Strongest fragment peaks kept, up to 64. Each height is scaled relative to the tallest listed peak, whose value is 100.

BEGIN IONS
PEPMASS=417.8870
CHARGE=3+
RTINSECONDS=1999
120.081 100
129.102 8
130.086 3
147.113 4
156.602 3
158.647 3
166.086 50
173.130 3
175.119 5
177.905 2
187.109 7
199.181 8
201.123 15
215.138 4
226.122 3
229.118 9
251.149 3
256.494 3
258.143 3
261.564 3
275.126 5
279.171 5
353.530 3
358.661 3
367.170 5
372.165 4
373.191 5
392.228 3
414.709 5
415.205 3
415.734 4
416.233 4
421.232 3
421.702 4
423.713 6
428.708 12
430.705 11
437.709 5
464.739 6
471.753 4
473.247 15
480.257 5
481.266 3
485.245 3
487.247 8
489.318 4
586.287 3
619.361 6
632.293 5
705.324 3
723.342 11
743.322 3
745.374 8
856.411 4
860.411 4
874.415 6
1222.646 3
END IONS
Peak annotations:
166.086 → y(1)
279.171 → y(2)
229.118 → b(2)
586.287 → b(5)
723.342 → b(6)
860.411 → b(7)
430.705 → b(7)++
487.247 → b(8)++
705.324 → b(6)-H2O
421.702 → b(7)-H2O++
201.123 → a(2)
251.149 → internal HL
275.126 → internal HH
120.081 → imm. F
Proposed peptide: VENKDHHLIF (confidence 0.99)
Modified residues: none; Elemental formula: C57H86N16O16; Bond coverage: 6 of 9; Source protein: Biotin carboxylase (lpg1829, Q5ZUG9); Location: 570-579; Species: Legionella pneumophila; Precursor neutral mass: 1250.639 Da; Cleavage: one end was not made by the enzyme

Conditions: Organisms in this study: Legionella pneumophila subsp. pneumophila and Legionella pneumophila subsp. pneumophila str. Philadelphia 1. StrepXT affinity purification, SDS-PAGE, gel band excision, digestion, LC-MS/MS on Orbitrap Exploris 240. The sample: strain: Philadelphia 1 (ATCC 33152); extract: StrepXT affinity purification, SDS-PAGE gel band. Protease used: trypsin. MS instrument: Orbitrap Exploris 240.